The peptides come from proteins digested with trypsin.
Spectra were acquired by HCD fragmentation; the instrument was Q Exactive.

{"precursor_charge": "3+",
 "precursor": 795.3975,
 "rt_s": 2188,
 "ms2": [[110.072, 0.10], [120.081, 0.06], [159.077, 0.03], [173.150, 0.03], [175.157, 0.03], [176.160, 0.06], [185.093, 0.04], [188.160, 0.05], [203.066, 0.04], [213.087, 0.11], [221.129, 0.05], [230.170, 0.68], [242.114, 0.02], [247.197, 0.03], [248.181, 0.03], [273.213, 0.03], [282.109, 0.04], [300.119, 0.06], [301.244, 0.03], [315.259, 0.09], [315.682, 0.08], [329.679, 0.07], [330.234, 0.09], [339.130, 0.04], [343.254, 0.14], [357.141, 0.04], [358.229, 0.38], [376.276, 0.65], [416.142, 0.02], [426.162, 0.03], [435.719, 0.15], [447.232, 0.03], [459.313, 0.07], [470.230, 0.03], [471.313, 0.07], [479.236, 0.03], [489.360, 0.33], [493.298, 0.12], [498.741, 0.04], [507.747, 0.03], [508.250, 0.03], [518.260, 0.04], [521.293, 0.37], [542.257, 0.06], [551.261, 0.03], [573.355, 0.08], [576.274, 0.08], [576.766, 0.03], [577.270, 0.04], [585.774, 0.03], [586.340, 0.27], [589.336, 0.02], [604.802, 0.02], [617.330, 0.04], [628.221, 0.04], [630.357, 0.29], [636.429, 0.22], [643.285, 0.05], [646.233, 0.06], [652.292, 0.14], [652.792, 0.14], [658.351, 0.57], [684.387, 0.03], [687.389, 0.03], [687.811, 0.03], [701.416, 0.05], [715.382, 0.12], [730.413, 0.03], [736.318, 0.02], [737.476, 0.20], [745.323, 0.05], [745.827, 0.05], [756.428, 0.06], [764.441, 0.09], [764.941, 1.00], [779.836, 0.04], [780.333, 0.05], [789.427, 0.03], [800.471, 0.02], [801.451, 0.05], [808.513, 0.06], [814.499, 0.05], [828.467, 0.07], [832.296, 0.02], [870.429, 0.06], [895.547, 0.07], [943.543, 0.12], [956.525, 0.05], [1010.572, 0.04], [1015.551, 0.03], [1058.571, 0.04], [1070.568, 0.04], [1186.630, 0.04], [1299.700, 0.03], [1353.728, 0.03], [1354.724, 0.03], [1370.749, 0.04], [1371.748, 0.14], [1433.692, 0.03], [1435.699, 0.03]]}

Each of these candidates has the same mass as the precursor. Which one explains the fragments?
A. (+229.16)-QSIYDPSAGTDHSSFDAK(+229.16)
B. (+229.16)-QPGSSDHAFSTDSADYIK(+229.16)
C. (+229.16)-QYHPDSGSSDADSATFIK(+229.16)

C. b and y ions matched in the spectrum: 2 for A, 3 for B and 19 for C.

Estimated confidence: 99%
Fragment assignments: 230.170 whole tag, 376.276 y1, 658.351 b3, 358.229 b1, 521.293 b2, 489.360 y2, 630.357 a3, 636.429 y3, 737.476 y4, 435.719 b5²⁺, 652.792 b10²⁺ iso1, 652.292 b10²⁺, 493.298 a2, 213.087 PD internal, 110.072 imm(H), 330.234 a1, 329.679 b3²⁺, 895.547 y6, 300.119 PDS internal, 870.429 b5, 120.081 imm(F), 808.513 y5, 542.257 b8-H2O²⁺, 643.285 b10-H2O²⁺, 745.827 b12²⁺ iso1, 745.323 b12²⁺, 780.333 b13-NH3²⁺, 1010.572 y7, 357.141 PDSG internal, 779.836 b13-H2O²⁺, 282.109 PDS-H2O internal, 498.741 b7-H2O²⁺, 185.093 PD-CO internal, 203.066 DS internal, 508.250 b7²⁺ iso1, 687.811 b11²⁺, 479.236 b6²⁺, 470.230 b6-H2O²⁺, 507.747 b7²⁺, 585.774 b9-H2O²⁺, 551.261 b8²⁺, 159.077 SA internal, 736.318 b12-H2O²⁺